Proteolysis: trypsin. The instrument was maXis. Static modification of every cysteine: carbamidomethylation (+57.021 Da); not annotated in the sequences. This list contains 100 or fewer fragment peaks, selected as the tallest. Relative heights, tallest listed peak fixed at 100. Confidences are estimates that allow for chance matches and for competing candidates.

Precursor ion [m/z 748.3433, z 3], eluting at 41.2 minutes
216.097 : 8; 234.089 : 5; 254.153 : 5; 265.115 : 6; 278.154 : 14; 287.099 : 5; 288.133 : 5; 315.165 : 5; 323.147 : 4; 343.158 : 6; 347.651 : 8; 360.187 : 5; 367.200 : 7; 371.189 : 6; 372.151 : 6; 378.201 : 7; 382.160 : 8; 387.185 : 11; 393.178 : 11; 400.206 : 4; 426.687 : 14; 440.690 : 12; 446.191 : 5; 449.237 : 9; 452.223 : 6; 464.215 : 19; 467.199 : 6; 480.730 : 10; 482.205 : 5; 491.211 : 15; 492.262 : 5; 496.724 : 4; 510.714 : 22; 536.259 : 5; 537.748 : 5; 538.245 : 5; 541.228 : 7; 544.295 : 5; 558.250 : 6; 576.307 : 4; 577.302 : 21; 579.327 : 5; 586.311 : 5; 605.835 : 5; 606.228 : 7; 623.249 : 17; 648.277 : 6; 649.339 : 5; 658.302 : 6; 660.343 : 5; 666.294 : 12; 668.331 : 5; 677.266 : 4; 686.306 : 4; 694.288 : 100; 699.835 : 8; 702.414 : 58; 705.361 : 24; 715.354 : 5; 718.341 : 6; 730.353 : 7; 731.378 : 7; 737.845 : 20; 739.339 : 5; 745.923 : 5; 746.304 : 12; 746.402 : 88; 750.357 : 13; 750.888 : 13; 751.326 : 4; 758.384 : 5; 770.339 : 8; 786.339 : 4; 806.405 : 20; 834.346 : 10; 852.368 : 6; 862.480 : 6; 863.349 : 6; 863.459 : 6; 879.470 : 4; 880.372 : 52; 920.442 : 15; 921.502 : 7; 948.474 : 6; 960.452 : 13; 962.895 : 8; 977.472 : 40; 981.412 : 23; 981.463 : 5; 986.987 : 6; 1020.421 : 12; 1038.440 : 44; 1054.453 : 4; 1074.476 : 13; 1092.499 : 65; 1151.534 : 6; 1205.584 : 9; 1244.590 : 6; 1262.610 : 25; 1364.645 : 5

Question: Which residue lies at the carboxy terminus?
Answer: K, lysine.

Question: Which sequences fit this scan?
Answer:
1. HANGENAWTGIDGNTGAIADMK: secure

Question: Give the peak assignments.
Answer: 216.10 internal NT, 278.15 y2, 287.10 internal DGN, 288.13 internal WT, 323.15 b3, 347.65 b7(2+), 372.15 internal ANGE, 387.19 internal TGID, 393.18 y3, 440.69 b8(2+), 452.22 y9-NH3(2+), 464.22 y4, 480.73 y10-NH3(2+), 482.21 b9-H2O(2+), 491.21 b9(2+), 510.71 b10-H2O(2+), 537.75 y11-H2O(2+), 538.25 y11-NH3(2+), 577.30 y5, 606.23 b6-NH3, 623.25 b6, 666.29 a7, 677.27 b7-NH3, 694.29 b7, 705.36 y7, 806.41 y8, 863.35 b8-NH3, 880.37 b8, 920.44 y9, 960.45 y10-NH3, 977.47 y10, 981.41 b9, 1020.42 b10-H2O, 1038.44 b10, 1074.48 y11-H2O, 1092.50 y11, 1151.53 b11, 1205.58 y12, 1244.59 y13-H2O, 1262.61 y13

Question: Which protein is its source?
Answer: T-complex protein 1 subunit gamma (CCT3, Q84WV1), residues 470 to 491 (shared; other genes: 1).

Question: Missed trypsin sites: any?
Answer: No missed cleavages.